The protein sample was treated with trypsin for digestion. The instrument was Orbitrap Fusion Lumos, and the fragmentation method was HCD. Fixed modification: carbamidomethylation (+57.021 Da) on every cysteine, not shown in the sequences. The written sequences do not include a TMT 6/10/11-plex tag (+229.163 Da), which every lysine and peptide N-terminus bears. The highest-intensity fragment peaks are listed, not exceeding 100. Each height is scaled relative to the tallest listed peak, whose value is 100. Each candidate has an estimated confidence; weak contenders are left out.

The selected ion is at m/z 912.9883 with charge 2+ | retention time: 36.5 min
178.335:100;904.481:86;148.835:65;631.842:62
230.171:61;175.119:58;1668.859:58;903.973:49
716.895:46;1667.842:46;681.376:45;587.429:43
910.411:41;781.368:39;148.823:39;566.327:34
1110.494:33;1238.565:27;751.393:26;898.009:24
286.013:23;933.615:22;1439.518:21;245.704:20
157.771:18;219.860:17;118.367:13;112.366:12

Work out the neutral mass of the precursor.
In daltons, 1823.962, from (m/z − 1.00728) × 2.

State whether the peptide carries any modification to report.
Modifications to report: none.

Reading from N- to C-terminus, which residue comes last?
Arginine, symbol R.

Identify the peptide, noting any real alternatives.
KQAEESMVASMR [very strong]

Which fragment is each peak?
175.119 is y1, 230.171 is tag ion, 566.327 is b6^2+, 587.429 is b1, 631.842 is b7^2+, 681.376 is b8^2+, 716.895 is b9^2+, 781.368 is y7, 903.973 is parent-H2O^2+, 904.481 is parent-NH3^2+, 910.411 is y8, 1110.494 is y10, 1238.565 is y11

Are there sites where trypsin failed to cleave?
Missed sites: 1, after K1.

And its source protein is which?
ADP-ribosylation factor GTPase-activating protein 2 (ARFGAP2, Q8N6H7), residues 264 to 275.

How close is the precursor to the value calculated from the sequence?
The calculated m/z equals 912.9892; accordingly, the error equals -1.0 ppm.